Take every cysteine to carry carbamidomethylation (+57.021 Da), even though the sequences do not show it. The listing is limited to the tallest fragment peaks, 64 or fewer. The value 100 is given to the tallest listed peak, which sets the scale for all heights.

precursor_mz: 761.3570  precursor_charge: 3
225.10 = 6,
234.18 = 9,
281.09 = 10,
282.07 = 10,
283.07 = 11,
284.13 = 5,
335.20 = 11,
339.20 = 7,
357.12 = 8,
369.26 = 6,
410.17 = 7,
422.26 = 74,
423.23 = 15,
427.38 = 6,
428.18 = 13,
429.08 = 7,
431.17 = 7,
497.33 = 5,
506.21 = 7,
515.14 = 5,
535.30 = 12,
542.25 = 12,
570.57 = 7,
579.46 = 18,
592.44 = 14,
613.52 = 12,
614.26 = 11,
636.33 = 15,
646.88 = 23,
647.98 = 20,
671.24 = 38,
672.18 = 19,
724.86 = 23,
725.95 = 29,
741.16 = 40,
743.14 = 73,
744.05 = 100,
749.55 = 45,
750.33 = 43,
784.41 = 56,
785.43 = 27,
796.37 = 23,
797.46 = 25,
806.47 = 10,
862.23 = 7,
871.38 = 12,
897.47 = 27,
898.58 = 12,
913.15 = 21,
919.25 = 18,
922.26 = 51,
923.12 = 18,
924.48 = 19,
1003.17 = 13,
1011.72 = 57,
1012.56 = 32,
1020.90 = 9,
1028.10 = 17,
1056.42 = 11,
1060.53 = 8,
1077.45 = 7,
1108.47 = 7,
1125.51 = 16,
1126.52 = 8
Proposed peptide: [Acetyl]-ISNANEISANTNNTCTISTSK
Conf.: 90%
Mods: acetylation on the N-terminus
Chemical formula: C90H152N28O39S
Calculated monoisotopic mass: 2281.0492 Da
Backbone bonds with an ion: 15 of 20
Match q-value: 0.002
From protein: SWI/SNF global transcription activator complex subunit SWP82 (SWP82, P43554)
Location: 249-269
Neutral mass: 2281.049 Da
Residues whose order the peaks leave open: I1-S2, S8-N10, C15-T16, S20-K21
Peaks accounted for: b2-H2O 225.10, y2 234.18, y3 335.20, b3-H2O 339.20, b3 357.12, b4-H2O 410.17, y4 422.26, y4 iso1 423.23, b4 428.18, y9^2 506.21, y5 535.30, b5 542.25, b11^2 579.46, y11^2 614.26, y6 or b12^2 636.33, b6 or y12^2 671.24, b14^2 744.05, b7 784.41, b7 iso1 785.43, y7 796.37, y15-H2O^2 797.46, y15^2 806.47, b8 or y16^2 871.38, y8 897.47, y8 iso1 898.58, b17-H2O^2 922.26, b9-H2O 924.48, y19-H2O^2 or y9 1011.72, y19^2 1020.90, b10 1056.42, y10-NH3 1108.47, y10 1125.51, y10 iso1 1126.52

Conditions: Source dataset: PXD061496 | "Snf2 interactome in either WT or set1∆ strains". Species of origin: Saccharomyces cerevisiae. The study asks whether the histone H3K4 methyltransferase complex SET1C/COMPASS interacts with and methylates the SWI/SNF remodeler subunit Snf2 in vivo. GFP-tagged Snf2 was affinity-purified with GFP nanobodies from wild-type and set1 deletion yeast strains (three biological replicates each, plus untagged controls), and co-purifying proteins and modifications were identified by LC-MS/MS. The sample: material: Snf2-GFP affinity purification; extract: GFP nanobody pull-down, in-gel trypsin digest. Digestion protease: trypsin. The spectra were recorded on Orbitrap Fusion. Low-resolution MS/MS; allow 0.5 m/z on fragment masses.